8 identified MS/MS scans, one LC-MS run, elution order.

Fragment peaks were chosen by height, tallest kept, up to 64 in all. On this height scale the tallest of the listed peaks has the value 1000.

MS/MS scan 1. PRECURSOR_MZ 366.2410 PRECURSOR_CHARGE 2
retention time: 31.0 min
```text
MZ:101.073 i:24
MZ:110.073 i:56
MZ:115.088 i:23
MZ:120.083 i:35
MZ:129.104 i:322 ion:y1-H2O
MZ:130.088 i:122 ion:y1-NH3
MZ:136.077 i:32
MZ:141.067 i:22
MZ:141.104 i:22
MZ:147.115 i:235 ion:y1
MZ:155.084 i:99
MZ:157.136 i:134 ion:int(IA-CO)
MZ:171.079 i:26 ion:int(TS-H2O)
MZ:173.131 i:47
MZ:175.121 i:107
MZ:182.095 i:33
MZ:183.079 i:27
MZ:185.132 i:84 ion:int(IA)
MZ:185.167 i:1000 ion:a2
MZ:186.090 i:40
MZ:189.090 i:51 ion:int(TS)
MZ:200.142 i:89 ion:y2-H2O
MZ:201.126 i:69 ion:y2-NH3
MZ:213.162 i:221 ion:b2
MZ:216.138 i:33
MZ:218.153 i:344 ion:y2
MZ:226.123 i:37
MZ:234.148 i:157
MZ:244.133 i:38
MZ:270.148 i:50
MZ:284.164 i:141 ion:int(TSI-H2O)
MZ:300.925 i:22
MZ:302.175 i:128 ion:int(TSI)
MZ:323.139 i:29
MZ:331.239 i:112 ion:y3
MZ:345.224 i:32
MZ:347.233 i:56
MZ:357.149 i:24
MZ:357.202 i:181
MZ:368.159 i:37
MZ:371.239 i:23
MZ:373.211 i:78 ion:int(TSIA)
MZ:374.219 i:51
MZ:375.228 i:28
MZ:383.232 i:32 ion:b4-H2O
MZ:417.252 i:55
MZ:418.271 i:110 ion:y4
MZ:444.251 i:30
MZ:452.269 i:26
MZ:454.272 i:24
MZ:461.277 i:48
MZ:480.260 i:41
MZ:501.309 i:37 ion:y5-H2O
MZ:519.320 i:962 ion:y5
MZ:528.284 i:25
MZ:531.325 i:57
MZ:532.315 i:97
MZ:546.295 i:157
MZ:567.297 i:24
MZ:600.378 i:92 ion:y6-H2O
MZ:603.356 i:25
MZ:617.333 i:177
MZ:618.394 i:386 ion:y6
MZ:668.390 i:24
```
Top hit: IVTSIAK (very strong)
Explained intensity: 69% | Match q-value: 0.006 | Observed mass: 730.467 Da

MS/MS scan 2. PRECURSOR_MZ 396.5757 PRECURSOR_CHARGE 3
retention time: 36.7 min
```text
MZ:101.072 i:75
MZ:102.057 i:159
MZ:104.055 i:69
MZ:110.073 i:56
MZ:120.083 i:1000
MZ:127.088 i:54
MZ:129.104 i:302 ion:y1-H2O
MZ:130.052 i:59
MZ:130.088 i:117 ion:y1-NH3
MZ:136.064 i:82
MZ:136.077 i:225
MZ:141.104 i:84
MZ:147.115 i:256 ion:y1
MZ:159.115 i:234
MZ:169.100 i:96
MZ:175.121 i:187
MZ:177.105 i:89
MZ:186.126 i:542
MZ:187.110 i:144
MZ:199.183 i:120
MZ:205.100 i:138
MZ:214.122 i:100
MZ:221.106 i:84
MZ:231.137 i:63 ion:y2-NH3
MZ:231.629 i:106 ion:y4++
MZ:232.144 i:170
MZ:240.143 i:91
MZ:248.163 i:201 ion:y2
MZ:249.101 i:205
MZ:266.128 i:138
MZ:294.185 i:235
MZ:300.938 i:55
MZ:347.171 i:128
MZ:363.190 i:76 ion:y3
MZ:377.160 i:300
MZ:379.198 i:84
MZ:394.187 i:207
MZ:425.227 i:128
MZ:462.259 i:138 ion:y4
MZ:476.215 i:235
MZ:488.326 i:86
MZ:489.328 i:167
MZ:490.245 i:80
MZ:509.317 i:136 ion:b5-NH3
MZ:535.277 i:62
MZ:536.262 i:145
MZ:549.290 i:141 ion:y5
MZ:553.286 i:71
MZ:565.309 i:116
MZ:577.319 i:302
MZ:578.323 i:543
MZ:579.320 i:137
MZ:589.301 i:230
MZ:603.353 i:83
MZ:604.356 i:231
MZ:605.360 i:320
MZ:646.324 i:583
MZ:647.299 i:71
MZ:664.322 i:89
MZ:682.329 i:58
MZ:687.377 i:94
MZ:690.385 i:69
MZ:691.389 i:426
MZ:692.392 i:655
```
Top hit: KVLANLSVDTK (strong)
Explained intensity: 13% | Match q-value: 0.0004 | Observed mass: 1186.705 Da
Likely co-fragmented peptide: FGLEDGR (2+), giving 175.121 = y1, 205.100 = b2, 232.144 = y2, 347.171 = y3, 476.215 = y4, 589.301 = y5, 646.324 = y6

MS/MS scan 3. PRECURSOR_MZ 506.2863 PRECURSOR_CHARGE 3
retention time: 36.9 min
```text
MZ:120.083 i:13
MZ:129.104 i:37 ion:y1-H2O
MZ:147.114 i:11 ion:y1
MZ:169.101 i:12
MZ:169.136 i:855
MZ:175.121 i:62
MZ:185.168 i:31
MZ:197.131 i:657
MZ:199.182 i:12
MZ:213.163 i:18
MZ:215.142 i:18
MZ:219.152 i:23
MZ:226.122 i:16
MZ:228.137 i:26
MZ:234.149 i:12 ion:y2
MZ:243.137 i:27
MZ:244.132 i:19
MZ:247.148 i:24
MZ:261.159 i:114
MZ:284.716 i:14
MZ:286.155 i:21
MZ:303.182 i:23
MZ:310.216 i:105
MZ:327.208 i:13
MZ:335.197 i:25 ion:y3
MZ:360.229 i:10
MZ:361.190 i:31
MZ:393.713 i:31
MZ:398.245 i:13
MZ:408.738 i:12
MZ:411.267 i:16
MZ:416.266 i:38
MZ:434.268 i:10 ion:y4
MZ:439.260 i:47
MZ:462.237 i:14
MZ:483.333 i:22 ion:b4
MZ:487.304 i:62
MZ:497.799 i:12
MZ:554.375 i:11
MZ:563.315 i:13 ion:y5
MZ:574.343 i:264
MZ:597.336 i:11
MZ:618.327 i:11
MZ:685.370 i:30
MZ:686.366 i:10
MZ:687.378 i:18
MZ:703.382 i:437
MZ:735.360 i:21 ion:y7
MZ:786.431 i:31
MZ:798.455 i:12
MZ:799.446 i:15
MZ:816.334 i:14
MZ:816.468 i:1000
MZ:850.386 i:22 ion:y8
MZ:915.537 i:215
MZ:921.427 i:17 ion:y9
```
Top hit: LKQLIADGDEVTSK (strong)
Explained intensity: 4% | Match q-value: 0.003 | Observed mass: 1515.837 Da
Likely co-fragmented peptide: PVIESAIQR (2+), giving 175.121 = y1, 197.131 = b2, 303.182 = y2, 310.216 = b3, 416.266 = y3, 439.260 = b4, 487.304 = y4, 597.336 = b6, 703.382 = y6, 816.468 = y7, 915.537 = y8

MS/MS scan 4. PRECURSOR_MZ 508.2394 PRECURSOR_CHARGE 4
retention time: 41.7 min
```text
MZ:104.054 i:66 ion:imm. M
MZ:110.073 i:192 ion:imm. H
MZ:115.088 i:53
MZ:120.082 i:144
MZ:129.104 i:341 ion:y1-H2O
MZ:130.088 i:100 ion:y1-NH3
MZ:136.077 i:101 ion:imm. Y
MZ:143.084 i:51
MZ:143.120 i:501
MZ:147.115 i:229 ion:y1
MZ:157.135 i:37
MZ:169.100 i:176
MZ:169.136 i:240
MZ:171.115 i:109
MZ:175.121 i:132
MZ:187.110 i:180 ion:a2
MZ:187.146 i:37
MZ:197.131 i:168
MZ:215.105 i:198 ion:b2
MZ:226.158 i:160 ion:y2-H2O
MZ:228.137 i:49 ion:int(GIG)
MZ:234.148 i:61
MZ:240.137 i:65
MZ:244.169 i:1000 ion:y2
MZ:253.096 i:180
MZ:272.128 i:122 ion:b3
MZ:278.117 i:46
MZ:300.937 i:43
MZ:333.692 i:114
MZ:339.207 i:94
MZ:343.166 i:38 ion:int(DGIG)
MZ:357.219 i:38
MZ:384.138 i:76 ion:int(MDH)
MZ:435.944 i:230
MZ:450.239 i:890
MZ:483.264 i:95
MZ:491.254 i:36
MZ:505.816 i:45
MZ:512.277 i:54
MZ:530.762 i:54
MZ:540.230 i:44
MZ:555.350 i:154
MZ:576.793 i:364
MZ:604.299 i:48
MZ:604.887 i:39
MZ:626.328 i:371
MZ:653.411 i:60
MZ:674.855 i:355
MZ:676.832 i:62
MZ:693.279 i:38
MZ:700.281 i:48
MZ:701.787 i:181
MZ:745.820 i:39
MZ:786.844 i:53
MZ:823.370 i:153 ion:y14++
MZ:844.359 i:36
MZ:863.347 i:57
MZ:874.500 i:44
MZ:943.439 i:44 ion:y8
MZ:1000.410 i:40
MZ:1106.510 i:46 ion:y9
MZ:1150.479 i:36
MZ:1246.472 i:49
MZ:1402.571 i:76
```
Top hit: VDGIGVMDHYTTNMHDPK (strong)
Explained intensity: 34% | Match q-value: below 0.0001 | Protein: Lipid II isoglutaminyl synthase (glutamine-hydrolyzing) subunit GatD (gatD, A0AB35G1G4) | Observed mass: 2028.928 Da

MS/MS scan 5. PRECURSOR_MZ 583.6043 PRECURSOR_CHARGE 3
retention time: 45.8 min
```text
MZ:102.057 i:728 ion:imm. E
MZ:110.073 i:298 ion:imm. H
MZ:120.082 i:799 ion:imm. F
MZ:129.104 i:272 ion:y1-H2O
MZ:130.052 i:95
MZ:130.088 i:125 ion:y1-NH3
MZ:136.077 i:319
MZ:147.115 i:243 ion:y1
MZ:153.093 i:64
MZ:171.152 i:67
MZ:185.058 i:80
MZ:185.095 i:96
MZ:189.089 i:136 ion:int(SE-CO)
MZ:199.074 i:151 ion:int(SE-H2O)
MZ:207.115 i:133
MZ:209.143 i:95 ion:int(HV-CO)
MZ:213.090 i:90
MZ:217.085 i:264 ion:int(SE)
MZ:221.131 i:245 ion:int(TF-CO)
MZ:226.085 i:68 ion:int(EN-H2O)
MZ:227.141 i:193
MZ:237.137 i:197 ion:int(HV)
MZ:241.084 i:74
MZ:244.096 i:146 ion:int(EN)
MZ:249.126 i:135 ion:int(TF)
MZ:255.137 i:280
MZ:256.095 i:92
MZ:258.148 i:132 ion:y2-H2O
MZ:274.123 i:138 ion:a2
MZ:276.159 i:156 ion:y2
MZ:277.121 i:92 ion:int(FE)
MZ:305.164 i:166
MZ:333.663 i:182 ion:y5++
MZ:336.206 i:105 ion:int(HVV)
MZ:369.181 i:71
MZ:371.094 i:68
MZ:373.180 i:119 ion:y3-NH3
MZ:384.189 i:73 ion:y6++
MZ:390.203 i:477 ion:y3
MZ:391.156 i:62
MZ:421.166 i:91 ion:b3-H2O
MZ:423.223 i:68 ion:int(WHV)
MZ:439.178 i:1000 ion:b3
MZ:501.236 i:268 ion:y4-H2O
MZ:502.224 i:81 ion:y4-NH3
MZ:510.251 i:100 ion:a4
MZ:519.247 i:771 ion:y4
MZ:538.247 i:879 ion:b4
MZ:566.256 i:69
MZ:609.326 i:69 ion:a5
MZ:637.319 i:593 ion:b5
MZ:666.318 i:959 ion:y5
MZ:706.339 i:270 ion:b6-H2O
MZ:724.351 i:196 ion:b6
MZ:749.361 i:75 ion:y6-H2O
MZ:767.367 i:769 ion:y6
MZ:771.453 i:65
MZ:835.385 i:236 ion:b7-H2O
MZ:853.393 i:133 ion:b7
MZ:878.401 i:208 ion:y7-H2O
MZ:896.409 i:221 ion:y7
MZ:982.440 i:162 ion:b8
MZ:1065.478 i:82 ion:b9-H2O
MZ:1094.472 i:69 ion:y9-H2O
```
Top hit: DWHVVSEETFENEK (very strong)
Explained intensity: 86% | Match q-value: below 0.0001 | Observed mass: 1747.791 Da

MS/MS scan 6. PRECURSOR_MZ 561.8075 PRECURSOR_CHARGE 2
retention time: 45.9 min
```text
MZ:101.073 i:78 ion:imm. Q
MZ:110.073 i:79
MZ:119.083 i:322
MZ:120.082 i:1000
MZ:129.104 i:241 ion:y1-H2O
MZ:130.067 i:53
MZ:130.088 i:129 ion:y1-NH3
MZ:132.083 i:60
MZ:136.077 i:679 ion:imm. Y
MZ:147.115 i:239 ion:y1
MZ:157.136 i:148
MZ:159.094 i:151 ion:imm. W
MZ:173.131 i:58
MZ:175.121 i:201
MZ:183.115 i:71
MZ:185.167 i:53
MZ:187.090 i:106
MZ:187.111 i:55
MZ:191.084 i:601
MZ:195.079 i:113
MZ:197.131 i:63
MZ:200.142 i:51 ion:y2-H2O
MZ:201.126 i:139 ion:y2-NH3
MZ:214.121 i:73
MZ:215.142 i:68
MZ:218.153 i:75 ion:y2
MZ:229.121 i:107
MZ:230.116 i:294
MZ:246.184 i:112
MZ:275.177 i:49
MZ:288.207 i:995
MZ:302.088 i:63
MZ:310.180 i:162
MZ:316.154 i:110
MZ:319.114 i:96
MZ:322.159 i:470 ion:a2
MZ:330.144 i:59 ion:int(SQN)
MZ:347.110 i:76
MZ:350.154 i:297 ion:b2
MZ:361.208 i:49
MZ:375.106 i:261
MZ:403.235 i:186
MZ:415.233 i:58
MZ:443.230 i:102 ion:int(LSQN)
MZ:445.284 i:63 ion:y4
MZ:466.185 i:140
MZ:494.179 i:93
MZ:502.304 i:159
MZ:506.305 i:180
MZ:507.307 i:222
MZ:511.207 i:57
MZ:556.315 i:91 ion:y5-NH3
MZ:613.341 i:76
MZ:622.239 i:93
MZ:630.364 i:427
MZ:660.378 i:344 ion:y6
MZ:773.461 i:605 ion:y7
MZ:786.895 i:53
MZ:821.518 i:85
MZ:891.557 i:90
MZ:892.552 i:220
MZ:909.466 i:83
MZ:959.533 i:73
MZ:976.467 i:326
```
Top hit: YWLSQNIAK (very strong)
Explained intensity: 32% | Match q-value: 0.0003 | Observed mass: 1121.600 Da

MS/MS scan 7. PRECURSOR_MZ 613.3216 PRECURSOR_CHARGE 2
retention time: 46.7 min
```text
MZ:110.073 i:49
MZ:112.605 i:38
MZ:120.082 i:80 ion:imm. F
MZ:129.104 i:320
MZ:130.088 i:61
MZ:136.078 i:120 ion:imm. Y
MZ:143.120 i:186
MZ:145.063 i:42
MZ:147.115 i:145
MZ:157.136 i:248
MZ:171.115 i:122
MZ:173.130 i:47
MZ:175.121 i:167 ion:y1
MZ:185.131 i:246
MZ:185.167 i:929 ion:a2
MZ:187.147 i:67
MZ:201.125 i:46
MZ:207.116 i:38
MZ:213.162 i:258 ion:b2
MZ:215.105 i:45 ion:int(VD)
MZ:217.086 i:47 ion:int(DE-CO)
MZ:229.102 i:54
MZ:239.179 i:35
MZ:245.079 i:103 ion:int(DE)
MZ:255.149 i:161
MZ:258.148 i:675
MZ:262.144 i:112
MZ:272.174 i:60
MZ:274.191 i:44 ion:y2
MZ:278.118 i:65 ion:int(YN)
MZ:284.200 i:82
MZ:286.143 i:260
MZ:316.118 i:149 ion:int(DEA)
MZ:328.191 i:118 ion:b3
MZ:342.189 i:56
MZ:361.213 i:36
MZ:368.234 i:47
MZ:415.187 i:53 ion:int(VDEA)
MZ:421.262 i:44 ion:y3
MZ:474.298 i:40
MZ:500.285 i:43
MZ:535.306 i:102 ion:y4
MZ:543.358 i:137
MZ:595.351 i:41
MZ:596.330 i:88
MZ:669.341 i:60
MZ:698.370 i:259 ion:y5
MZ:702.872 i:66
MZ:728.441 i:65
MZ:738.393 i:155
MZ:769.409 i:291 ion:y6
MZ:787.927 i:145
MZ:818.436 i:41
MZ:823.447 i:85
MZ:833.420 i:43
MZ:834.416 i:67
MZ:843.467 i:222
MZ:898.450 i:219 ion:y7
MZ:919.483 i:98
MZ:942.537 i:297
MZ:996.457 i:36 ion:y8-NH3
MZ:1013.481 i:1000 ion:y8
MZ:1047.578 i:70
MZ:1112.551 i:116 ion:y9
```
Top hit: LVDEAYNFVR (very strong)
Explained intensity: 46% | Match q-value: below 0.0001 | Observed mass: 1224.629 Da

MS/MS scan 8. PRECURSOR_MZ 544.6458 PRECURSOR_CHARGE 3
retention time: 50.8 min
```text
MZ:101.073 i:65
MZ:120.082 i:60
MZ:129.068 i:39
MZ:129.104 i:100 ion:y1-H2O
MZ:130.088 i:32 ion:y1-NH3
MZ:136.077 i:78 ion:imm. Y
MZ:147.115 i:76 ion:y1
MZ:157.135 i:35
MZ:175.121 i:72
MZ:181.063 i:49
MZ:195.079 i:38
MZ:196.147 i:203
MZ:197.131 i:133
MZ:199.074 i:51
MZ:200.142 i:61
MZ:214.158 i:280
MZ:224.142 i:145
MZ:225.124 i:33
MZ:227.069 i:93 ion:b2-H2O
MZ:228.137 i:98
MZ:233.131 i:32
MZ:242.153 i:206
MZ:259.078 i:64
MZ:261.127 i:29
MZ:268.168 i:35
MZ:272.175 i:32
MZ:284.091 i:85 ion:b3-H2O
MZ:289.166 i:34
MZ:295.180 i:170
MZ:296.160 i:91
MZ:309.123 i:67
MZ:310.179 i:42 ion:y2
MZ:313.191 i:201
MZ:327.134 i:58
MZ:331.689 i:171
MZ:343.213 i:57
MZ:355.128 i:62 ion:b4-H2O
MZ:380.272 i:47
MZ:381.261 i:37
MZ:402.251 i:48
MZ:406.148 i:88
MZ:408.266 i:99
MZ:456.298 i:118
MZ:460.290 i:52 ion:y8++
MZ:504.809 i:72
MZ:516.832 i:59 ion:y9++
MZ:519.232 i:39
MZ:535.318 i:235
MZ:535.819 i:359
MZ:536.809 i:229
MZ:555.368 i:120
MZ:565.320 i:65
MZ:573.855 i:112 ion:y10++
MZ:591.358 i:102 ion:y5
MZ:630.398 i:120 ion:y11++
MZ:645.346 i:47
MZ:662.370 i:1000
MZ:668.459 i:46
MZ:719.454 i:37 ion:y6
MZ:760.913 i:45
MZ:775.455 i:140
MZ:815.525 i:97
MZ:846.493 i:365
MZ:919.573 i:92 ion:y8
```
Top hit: EDGALNLSLKPLAYK (strong)
Explained intensity: 16% | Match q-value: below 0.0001 | Observed mass: 1630.916 Da
Likely co-fragmented peptide: QLALPYINR (2+), giving 175.121 = y1, 242.153 = b2, 289.166 = y2, 313.191 = b3, 402.251 = y3, 565.320 = y4, 662.370 = y5, 775.455 = y6, 846.493 = y7

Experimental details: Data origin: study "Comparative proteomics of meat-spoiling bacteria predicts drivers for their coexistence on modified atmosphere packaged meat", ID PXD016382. Conditions of this sample: material: bacterial cells; medium: meat simulation medium; time: exponential growth phase. Enzyme: trypsin. The instrument was Q Exactive HF-X, and the fragmentation method was HCD.